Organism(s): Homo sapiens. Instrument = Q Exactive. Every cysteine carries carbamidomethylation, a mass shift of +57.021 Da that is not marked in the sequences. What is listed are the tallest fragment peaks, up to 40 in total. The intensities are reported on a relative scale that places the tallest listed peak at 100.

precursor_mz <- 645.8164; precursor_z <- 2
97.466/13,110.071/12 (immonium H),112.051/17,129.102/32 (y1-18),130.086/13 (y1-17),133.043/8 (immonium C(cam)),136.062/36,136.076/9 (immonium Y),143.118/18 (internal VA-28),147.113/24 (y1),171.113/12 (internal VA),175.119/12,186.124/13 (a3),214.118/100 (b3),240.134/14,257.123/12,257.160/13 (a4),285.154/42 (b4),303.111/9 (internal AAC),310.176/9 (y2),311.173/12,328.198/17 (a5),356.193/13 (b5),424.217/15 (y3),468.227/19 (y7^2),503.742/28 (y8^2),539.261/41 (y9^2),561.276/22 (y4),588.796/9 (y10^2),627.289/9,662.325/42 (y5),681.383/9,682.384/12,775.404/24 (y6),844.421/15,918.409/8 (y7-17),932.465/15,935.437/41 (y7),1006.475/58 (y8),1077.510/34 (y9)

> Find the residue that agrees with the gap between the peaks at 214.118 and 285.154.
That is a gap of 71.036, so it matches alanine (A) (residue mass 71.037).

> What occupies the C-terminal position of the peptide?
K, lysine.

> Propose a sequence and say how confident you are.
GGVAACITHNYK 99%

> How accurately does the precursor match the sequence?
Calculated m/z 645.8166 implies an error of -0.3 ppm.

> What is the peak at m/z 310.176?
What appears at m/z 310.176 is y2, namely the last 2 residues (YK), charge 1+.

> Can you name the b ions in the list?
b3, b4 and b5.

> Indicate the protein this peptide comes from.
Sacsin (SACS, Q9NZJ4), residues 2851 to 2862.